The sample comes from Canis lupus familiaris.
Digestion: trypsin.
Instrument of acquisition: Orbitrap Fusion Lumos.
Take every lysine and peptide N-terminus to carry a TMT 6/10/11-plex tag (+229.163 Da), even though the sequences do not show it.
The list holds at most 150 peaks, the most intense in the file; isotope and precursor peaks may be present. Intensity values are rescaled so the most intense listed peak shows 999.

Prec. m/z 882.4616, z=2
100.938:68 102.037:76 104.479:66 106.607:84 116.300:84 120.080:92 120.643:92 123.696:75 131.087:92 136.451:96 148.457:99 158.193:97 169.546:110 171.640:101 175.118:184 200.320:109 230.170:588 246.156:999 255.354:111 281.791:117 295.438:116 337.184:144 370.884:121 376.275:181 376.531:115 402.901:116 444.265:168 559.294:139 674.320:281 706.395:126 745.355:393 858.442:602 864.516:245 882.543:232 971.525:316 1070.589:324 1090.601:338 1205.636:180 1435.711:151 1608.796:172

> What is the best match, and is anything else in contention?
VDDDALLVFWDAR 99%

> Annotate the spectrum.
imm. F = 120.080; y1 = 175.118; cleaved tag = 230.170; y2 = 246.156; b2 = 444.265; b3 = 559.294; b4 = 674.320; b5 = 745.355; b6 = 858.442; b7 = 971.525; b8 = 1070.589; y9 = 1090.601; y10 = 1205.636

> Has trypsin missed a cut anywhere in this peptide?
No missed cleavages.

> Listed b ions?
b2, b3, b4, b5, b6, b7 and b8.

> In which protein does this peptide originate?
WD repeat-containing protein 89 (WDR89, A0A8C0PHR3), residues 137 to 149.

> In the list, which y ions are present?
y1, y2, y9 and y10.